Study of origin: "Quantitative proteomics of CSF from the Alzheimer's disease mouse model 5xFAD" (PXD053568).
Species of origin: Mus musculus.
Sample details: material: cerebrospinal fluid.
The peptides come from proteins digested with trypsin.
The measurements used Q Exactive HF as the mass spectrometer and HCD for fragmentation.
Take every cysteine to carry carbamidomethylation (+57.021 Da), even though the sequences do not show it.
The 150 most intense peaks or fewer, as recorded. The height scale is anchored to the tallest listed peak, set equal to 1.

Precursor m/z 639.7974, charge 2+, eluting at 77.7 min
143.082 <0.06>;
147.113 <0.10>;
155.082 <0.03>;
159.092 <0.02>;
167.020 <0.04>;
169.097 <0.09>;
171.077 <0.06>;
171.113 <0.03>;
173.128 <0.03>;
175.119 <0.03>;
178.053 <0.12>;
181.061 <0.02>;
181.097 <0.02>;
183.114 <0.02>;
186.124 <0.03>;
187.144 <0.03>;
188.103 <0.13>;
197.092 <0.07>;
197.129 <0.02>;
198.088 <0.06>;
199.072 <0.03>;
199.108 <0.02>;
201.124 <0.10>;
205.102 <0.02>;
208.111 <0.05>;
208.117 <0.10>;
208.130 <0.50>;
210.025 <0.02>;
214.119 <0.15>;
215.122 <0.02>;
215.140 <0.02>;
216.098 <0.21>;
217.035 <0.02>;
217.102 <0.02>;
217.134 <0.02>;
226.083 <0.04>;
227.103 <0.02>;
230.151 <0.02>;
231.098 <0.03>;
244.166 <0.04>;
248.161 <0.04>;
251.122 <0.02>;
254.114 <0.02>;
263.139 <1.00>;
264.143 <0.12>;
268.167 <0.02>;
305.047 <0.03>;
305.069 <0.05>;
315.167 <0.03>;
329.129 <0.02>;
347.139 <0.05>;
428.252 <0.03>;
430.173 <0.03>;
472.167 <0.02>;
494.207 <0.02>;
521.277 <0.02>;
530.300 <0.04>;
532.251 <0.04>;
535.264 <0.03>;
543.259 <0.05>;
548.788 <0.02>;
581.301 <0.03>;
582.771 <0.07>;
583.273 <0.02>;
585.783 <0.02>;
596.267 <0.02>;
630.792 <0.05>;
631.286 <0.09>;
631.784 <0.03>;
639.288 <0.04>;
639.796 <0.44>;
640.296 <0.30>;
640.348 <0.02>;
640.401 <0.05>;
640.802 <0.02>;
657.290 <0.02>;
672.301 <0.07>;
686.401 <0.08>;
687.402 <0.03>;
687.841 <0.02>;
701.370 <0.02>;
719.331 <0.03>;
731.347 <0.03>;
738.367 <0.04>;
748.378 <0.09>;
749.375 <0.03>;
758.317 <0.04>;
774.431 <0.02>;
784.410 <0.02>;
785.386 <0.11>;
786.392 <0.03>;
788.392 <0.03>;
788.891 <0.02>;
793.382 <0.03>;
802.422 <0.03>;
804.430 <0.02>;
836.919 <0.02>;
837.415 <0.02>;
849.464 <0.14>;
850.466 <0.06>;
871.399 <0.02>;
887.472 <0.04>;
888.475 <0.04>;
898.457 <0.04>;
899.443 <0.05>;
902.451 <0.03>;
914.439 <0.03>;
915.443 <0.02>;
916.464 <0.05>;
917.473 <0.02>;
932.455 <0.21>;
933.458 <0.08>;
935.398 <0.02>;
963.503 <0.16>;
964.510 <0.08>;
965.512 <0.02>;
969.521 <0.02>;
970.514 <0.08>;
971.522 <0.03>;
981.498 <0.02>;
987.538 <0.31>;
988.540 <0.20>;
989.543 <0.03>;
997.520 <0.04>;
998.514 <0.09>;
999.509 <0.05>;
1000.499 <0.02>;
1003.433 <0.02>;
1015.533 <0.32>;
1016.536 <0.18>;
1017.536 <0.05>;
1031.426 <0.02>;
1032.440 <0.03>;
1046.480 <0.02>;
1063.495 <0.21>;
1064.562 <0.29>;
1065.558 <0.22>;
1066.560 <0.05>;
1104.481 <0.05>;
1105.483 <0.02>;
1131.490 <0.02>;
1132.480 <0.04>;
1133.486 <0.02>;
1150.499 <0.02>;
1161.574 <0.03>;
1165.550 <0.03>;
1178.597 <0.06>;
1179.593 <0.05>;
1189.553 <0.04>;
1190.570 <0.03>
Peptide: NTMFLEICTK and a sodium ion in place of a proton (+21.982 Da), position not fixed by the fragments [fairly confident, 90%]
Protein match: Complement C3 (C3, P01027); Species: Mus musculus
Interpreted peaks: 147.113 y1, 188.103 a2, 198.088 b2-H2O, 199.072 b2-NH3, 216.098 b2, 217.102 b2 iso1, 230.151 y2-H2O, 248.161 y2, 329.129 b3-H2O, 347.139 b3, 494.207 b4, 521.277 y4, 532.251 y8²⁺, 582.771 y9²⁺, 583.273 y9²⁺ iso1, 630.792 prec-H2O²⁺, 631.286 prec-NH3²⁺, 631.784 prec-NH3²⁺ iso1, 639.796 prec²⁺, 640.296 prec²⁺ iso1, 640.802 prec²⁺ iso2, 672.301 y5, 758.317 b6, 785.386 y6, 786.392 y6 iso1, 871.399 b7, 914.439 y7-H2O, 915.443 y7-H2O iso1, 932.455 y7, 933.458 y7 iso1, 1003.433 a8, 1031.426 b8, 1063.495 y8, 1104.481 a9, 1105.483 a9 iso1, 1132.480 b9, 1133.486 b9 iso1